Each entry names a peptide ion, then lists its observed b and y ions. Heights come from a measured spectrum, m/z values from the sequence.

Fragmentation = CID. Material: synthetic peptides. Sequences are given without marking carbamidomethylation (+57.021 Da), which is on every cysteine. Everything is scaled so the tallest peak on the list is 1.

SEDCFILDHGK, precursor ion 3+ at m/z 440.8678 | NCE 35
171.100; 0.04 y3++
217.082; 0.20 b2+
285.156; 0.04 y5++
332.109; 0.02 b3+
341.193; 0.05 y3+
341.698; 0.02 y6++
415.232; 0.02 y7++
456.220; 0.07 y4+
492.139; 0.02 b4+
495.247; 0.11 y8++
552.761; 1.00 y9++
569.304; 0.18 y5+
617.282; 0.11 y10++
639.208; 0.08 b5+
682.388; 0.02 y6+
752.292; 0.02 b6+
829.457; 0.02 y7+

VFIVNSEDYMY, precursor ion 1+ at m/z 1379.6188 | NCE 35
459.297; 0.03 b4+
476.185; 0.01 y3+
573.340; 0.04 b5+
591.212; 0.04 y4+
660.372; 0.03 b6+
720.255; 0.01 y5+
789.414; 0.08 b7+
807.287; 0.05 y6+
904.441; 0.20 b8+
921.329; 0.13 y7+
1020.398; 0.07 y8+
1067.504; 0.60 b9+
1133.482; 0.05 y9+
1198.545; 1.00 b10+

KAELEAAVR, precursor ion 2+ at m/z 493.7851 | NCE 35
175.119; 0.07 y1+
200.139; 0.07 b2+
274.187; 0.04 y2+
329.182; 0.08 b3+
345.224; 0.08 y3+
416.262; 0.31 y4+
442.266; 0.10 b4+
545.304; 0.37 y5+
571.309; 0.09 b5+
642.346; 0.03 b6+
658.388; 0.42 y6+
713.383; 0.05 b7+
787.431; 0.69 y7+
812.451; 0.10 b8+
858.468; 1.00 y8+

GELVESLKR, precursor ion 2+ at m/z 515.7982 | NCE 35
175.119; 0.17 y1+
187.071; 0.29 b2+
300.155; 0.76 b3+
303.214; 0.15 y2+
316.690; 0.05 y5++
366.224; 0.54 y6++
399.224; 0.15 b4+
416.298; 0.10 y3+
422.766; 0.24 y7++
428.742; 0.05 b8++
487.287; 0.02 y8++
503.330; 0.54 y4+
615.298; 0.15 b6+
632.373; 1.00 y5+
728.383; 0.02 b7+
731.441; 0.41 y6+
844.525; 0.07 y7+

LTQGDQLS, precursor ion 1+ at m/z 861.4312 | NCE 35
347.193; 0.01 y3+
400.219; 0.01 b4+
462.219; 0.02 y4+
515.246; 0.15 b5+
519.241; 0.02 y5+
643.305; 0.28 b6+
647.299; 0.32 y6+
748.347; 0.02 y7+
756.389; 1.00 b7+

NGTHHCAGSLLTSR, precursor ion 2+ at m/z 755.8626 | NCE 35
262.151; 0.04 y2+
363.199; 0.09 y3+
389.656; 0.06 b7++
410.178; 0.12 b4+
461.683; 0.06 b9++
476.283; 0.10 y4+
518.225; 0.01 b10++
547.237; 0.25 b5+
551.277; 0.33 y10++
574.767; 0.07 b11++
589.367; 0.07 y5+
619.807; 0.81 y11++
625.291; 0.04 b12++
668.807; 0.04 b13++
670.330; 0.16 y12++
676.399; 0.07 y6+
698.841; 0.20 y13++
707.268; 0.16 b6+
733.420; 0.33 y7+
778.305; 0.09 b7+
804.457; 0.39 y8+
835.326; 0.06 b8+
922.358; 0.03 b9+
964.488; 1.00 y9+
1035.443; 0.03 b10+
1101.547; 0.91 y10+
1148.527; 0.32 b11+
1238.606; 0.09 y11+
1249.574; 0.03 b12+
1336.606; 0.01 b13+

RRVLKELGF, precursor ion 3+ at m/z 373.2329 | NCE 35
166.086; 0.20 y1+
223.108; 0.10 y2+
327.232; 0.12 b5++
336.192; 0.02 y3+
391.753; 0.17 b6++
448.295; 0.38 b7++
465.234; 0.01 y4+
476.806; 1.00 b8++

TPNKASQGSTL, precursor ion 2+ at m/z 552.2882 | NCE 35
199.108; 0.16 b2+
233.150; 0.51 y2+
300.161; 0.02 b6++
313.151; 0.05 b3+
320.182; 0.09 y3+
364.190; 0.02 b7++
377.203; 0.09 y4+
436.217; 0.13 b9++
441.246; 0.60 b4+
453.238; 0.15 y9++
486.741; 0.84 b10++
501.764; 1.00 y10++
505.262; 0.38 y5+
512.283; 0.56 b5+
592.294; 0.38 y6+
599.315; 0.42 b6+
663.331; 0.31 y7+
727.373; 0.71 b7+
784.395; 0.29 b8+
791.426; 0.16 y8+
871.427; 0.60 b9+
905.469; 0.42 y9+
972.474; 0.24 b10+

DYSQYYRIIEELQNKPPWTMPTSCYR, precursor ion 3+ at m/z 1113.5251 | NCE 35
338.182; 0.01 y2+
585.245; 0.01 y4+
649.786; 0.02 y10++
657.251; 0.02 b5+
666.317; 0.02 b10++
686.293; 0.01 y5+
698.313; 0.68 y11++
730.838; 0.03 b11++
762.360; 0.05 y12++
783.345; 0.26 y6+
787.380; 0.01 b12++
819.382; 0.02 y13++
820.315; 0.02 b6+
851.410; 0.02 b13++
883.411; 0.01 y14++
908.431; 0.03 b14++
914.386; 0.12 y7+
939.953; 0.05 y15++
972.479; 0.02 b15++
976.416; 0.06 b7+
1004.474; 0.09 y16++
1015.434; 0.13 y8+
1021.005; 0.11 b16++
1069.531; 0.10 b17++
1089.500; 0.06 b8+
1125.538; 0.02 y18++
1162.571; 0.02 b18++
1201.513; 0.06 y9+
1202.584; 0.23 b9+
1213.095; 0.01 b19++
1260.130; 0.02 y20++
1278.615; 0.04 b20++
1298.566; 0.17 y10+
1331.627; 0.12 b10+
1341.662; 0.01 y21++
1377.665; 0.04 b22++
1395.618; 1.00 y11+
1460.669; 0.18 b11+
1523.713; 0.02 y12+
1573.753; 0.13 b12+
1582.728; 0.01 b25++
1637.756; 0.03 y13+
1701.812; 0.11 b13+
1815.855; 0.06 b14+
1943.950; 0.17 b15+

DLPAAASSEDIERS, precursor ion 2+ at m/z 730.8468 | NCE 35
262.151; 0.03 y2+
391.194; 0.05 y3+
397.208; 0.02 b4+
468.245; 0.07 b5+
504.278; 0.04 y4+
539.282; 0.09 b6+
616.791; 1.00 y12++
619.305; 0.06 y5+
626.314; 0.16 b7+
673.333; 0.08 y13++
678.326; 0.63 b13++
713.346; 0.17 b8+
748.347; 0.05 y6+
835.379; 0.09 y7+
842.389; 0.02 b9+
922.411; 0.17 y8+
957.416; 0.02 b10+
993.448; 0.13 y9+
1064.485; 0.05 y10+
1070.500; 0.06 b11+
1199.543; 0.05 b12+
1232.575; 0.03 y12+

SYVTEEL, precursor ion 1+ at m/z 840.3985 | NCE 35
251.103; 0.02 b2+
261.145; 0.02 y2+
350.171; 0.06 b3+
390.187; 0.04 y3+
451.219; 0.08 b4+
491.235; 0.24 y4+
580.261; 0.39 b5+
590.303; 0.20 y5+
709.304; 1.00 b6+

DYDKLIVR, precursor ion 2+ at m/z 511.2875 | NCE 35
175.119; 0.11 y1+
250.681; 0.49 y4++
274.187; 0.15 y2+
279.098; 0.15 b2+
314.729; 0.18 y5++
372.242; 0.26 y6++
387.271; 0.52 y3+
394.124; 0.11 b3+
453.774; 1.00 y7++
500.355; 0.75 y4+
522.219; 0.05 b4+
628.450; 0.40 y5+
635.304; 0.12 b5+
743.477; 0.42 y6+
748.388; 0.07 b6+
847.456; 0.07 b7+